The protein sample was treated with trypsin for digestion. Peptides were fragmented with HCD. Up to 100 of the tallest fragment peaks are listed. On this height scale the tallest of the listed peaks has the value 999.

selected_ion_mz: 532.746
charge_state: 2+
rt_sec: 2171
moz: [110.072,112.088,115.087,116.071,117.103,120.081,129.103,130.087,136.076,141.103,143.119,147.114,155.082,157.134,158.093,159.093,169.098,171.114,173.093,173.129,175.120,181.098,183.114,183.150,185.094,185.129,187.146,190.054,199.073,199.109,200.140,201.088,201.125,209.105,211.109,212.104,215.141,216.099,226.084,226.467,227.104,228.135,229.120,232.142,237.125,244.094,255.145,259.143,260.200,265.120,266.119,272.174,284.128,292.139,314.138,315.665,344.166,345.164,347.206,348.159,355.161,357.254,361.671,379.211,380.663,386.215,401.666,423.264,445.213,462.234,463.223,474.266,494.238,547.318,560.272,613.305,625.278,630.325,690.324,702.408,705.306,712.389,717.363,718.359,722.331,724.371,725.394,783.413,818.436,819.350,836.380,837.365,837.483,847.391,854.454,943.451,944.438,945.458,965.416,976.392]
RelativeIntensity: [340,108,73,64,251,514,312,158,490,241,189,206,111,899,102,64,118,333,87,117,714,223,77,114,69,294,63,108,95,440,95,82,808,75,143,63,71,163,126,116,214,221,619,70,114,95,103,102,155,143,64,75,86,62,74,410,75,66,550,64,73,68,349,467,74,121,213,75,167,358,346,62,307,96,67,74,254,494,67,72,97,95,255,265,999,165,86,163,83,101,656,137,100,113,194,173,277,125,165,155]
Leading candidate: VENPMDFGR (very high, 99%)
Modified residues: none | Calculated monoisotopic mass: 1063.4757 Da | Intensity explained: 32% | Observed mass: 1063.477 Da
Annotation: 722.331 y(6), 201.125 a(2), 175.120 y(1), 836.380 y(7), 229.120 b(2), 120.081 Imm-F, 379.211 y(3), 361.671 y(6)²⁺, 494.238 y(4), 625.278 y(5), 965.416 y(8), 211.109 b(2)-H2O, 112.088 Imm-R-NH3, 158.093 y(1)-NH3, 819.350 y(7)-NH3, 705.306 y(6)-NH3, 232.142 y(2)